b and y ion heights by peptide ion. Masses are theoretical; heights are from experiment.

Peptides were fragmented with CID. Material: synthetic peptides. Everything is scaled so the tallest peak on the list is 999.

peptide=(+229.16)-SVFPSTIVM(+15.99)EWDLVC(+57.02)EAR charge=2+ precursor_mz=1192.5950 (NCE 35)
416.271 250 b2
535.229 250 y4
563.339 999 b3
747.424 874 b5
848.472 125 b6
862.409 125 y7
961.556 250 b7
1048.488 250 y8
1060.624 375 b8
1324.566 125 y10
1423.634 125 y11
1637.766 250 y13
1821.851 375 y15

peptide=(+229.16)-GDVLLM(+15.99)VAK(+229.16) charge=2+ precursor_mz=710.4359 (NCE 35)
287.192 60 b1
376.276 380 y1
402.219 999 b2
447.313 490 y2
501.287 420 b3
546.381 370 y3
614.371 719 b4
693.417 250 y4
727.455 629 b5
806.501 230 y5
874.491 190 b6
919.585 200 y6
973.559 200 b7
1018.653 340 y7
1044.596 190 b8
1133.680 20 y8

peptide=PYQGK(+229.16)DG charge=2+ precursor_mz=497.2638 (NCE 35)
261.123 330 b2
367.206 260 y5(2+)
389.182 360 b3
402.234 420 b5(2+)
446.203 60 b4
448.737 190 y6(2+)
459.748 999 b6(2+)
548.324 90 y3
605.346 769 y4
733.404 709 y5
896.468 60 y6

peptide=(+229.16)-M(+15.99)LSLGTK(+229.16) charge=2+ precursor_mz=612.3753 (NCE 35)
376.276 420 y1
377.206 529 b1
477.323 270 y2
490.290 350 b2
534.345 999 y3
577.322 260 b3
647.429 500 y4
690.406 330 b4
734.461 769 y5
747.427 110 b5
847.545 869 y6
848.475 490 b6

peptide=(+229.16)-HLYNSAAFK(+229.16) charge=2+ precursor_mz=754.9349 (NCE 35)
367.229 689 b1
376.276 440 y1
422.729 40 b5(2+)
458.248 30 b6(2+)
480.313 619 b2
523.344 410 y2
567.301 20 b8(2+)
571.824 20 y8(2+)
594.381 390 y3
643.377 380 b3
665.418 300 y4
757.419 20 b4
844.451 120 b5
866.493 589 y6
915.489 250 b6
986.526 310 b7
1029.557 999 y7
1133.594 240 b8
1142.641 769 y8

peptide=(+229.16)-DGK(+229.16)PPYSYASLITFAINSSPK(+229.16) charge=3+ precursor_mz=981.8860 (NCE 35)
345.197 110 b1
376.276 329 y1
402.219 22 b2
428.768 33 b4(2+)
473.328 702 y2
477.295 55 b5(2+)
546.816 66 y8(2+)
558.826 33 b6(2+)
560.361 198 y3
597.340 33 y9(2+)
602.342 121 b7(2+)
647.393 274 y4
653.882 33 y10(2+)
683.874 77 b8(2+)
710.424 22 y11(2+)
719.393 55 b9(2+)
753.940 132 y12(2+)
759.477 165 b3
761.435 384 y5
762.909 252 b10(2+)
789.459 33 y13(2+)
819.451 351 b11(2+)
856.529 132 b4
870.990 66 y14(2+)
874.520 340 y6
875.993 670 b12(2+)
914.506 165 y15(2+)
926.516 472 b13(2+)
945.557 395 y7
953.582 340 b5
996.038 44 y16(2+)
1000.051 209 b14(2+)
1035.569 768 b15(2+)
1044.564 44 y17(2+)
1092.111 154 b16(2+)
1092.625 714 y8
1093.091 198 y18(2+)
1116.645 44 b6
1149.133 296 b17(2+)
1192.649 154 b18(2+)
1193.673 582 y9
1203.677 33 b7
1236.165 999 b19(2+)
1300.230 110 y20(2+)
1306.757 110 y10
1419.841 33 y11
1437.778 77 b9
1506.873 66 y12
1524.810 121 b10
1637.894 44 b11
1740.973 11 y14
1750.978 22 b12

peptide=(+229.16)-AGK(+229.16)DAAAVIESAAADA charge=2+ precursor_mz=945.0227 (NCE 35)
301.207 24 b1
358.229 12 b2
571.850 60 b8(2+)
628.392 72 b9(2+)
634.268 12 y7
692.914 180 b10(2+)
715.487 48 b3
736.430 325 b11(2+)
747.352 36 y8
766.412 36 y14(2+)
771.948 590 b12(2+)
794.923 36 y15(2+)
807.467 385 b13(2+)
830.514 193 b4
842.985 470 b14(2+)
846.420 36 y9
900.499 999 b15(2+)
901.551 614 b5
917.457 84 y10
972.588 48 b6
988.495 12 y11
1043.625 48 b7
1142.693 48 b8
1255.777 24 b9
1471.852 12 b11
1542.889 12 b12
1588.838 12 y15

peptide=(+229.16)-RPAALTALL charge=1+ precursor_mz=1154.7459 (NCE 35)
386.271 350 b1
483.324 20 b2
530.355 80 y5
554.361 30 b3
625.398 70 b4
738.482 190 b5
769.482 150 y8
839.530 100 b6
910.567 450 b7
1023.651 999 b8

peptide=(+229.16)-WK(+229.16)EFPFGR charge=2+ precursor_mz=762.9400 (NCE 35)
232.140 20 y2
376.690 70 y6(2+)
379.209 20 y3
416.250 100 b1
476.262 240 y4
525.313 160 b4(2+)
555.319 100 y7(2+)
573.839 50 b5(2+)
623.330 999 y5
647.373 170 b6(2+)
675.884 180 b7(2+)
752.373 90 y6
773.507 130 b2
902.550 869 b3
1049.618 280 b4
1109.630 160 y7
1293.740 40 b6
1350.761 190 b7

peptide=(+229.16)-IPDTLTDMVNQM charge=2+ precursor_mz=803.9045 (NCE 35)
278.117 52 y2
343.254 337 b1
392.160 272 y3
491.228 65 y4
555.334 91 b3
622.269 65 y5
656.382 143 b4
737.296 91 y6
769.466 285 b5
838.343 117 y7
870.513 182 b6
951.427 26 y8
985.540 285 b7
1052.475 39 y9
1116.581 376 b8
1215.649 999 b9
1264.555 337 y11
1329.692 208 b10

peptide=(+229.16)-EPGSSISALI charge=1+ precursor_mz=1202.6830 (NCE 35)
359.213 70 b1
513.287 30 b3
600.319 110 b4
687.351 170 b5
800.435 240 b6
844.477 519 y9
887.467 270 b7
958.504 589 b8
1071.588 999 b9

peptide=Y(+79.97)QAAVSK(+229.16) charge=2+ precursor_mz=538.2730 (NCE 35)
352.729 20 y5(2+)
372.096 210 b2
376.276 160 y1
416.758 20 y6(2+)
443.133 180 b3
463.308 999 y2
514.170 270 b4
562.376 410 y3
613.238 609 b5
633.413 240 y4
700.270 60 b6
704.450 270 y5

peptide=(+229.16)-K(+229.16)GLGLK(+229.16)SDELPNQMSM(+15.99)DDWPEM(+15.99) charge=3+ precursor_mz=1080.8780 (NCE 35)
392.149 180 y3
578.228 110 y4
587.428 30 b1
642.952 30 b6(2+)
686.468 10 b7(2+)
743.982 370 b8(2+)
757.534 20 b3
808.282 160 y6
814.555 10 b4
865.045 539 b10(2+)
913.571 20 b11(2+)
927.639 20 b5
955.317 10 y7
970.593 110 b12(2+)
1034.622 110 b13(2+)
1042.349 20 y8
1100.142 90 b14(2+)
1143.658 20 b15(2+)
1217.176 70 b16(2+)
1242.550 100 y19(2+)
1274.690 260 b17(2+)
1284.897 20 b6
1301.448 70 y10
1327.603 10 y21(2+)
1332.203 899 b18(2+)
1371.929 20 b7
1425.243 999 b19(2+)
1486.956 60 b8
1512.544 60 y12
1538.290 20 b21(2+)
1615.999 20 b9
1729.083 40 b10

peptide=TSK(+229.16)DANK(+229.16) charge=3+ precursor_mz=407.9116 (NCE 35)
189.087 40 b2
245.663 20 y2(2+)
273.676 30 b3(2+)
281.182 40 y3(2+)
331.190 220 b4(2+)
338.695 50 y4(2+)
366.708 400 b5(2+)
376.276 350 y1
423.730 40 b6(2+)
490.319 999 y2
517.324 190 y5(2+)
546.345 70 b3
560.840 80 y6(2+)
561.356 140 y3
661.372 40 b4
676.383 30 y4
732.409 20 b5